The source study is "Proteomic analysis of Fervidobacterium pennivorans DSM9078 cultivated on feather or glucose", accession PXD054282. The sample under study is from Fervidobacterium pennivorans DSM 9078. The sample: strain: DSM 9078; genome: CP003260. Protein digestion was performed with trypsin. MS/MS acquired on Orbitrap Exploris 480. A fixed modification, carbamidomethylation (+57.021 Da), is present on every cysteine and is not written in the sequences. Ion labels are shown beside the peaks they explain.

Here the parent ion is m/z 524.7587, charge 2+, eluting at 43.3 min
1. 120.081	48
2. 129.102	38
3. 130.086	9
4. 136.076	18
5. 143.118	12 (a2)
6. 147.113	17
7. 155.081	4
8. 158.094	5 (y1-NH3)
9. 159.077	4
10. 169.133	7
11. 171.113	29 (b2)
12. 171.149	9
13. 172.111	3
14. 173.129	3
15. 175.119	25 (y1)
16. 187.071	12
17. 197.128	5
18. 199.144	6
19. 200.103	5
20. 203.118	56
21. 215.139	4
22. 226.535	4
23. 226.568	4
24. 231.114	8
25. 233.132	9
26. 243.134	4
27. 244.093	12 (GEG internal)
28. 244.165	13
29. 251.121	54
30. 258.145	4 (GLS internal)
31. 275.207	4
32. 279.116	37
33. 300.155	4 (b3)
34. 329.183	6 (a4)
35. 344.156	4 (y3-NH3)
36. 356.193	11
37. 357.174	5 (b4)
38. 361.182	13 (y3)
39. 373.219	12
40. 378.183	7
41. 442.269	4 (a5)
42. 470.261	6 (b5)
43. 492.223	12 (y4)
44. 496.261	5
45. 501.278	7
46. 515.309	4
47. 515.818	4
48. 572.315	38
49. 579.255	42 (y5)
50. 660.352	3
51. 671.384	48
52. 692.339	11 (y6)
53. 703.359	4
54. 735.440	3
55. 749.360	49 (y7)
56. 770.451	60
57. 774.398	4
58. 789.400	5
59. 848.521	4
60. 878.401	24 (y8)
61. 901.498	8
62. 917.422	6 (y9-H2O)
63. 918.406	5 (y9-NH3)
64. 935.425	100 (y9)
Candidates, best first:
  IGEGLSMGER, probability 99%
Mods: none
Elemental formula: C42H73N13O16S
Monoisotopic mass: 1047.5019 Da
Intensity explained: 38%
Backbone bonds with an ion: 8 of 9
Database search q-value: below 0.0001
Taxon: Fervidobacterium pennivorans
Precursor neutral mass: 1047.503 Da
Specificity: one end was not made by the enzyme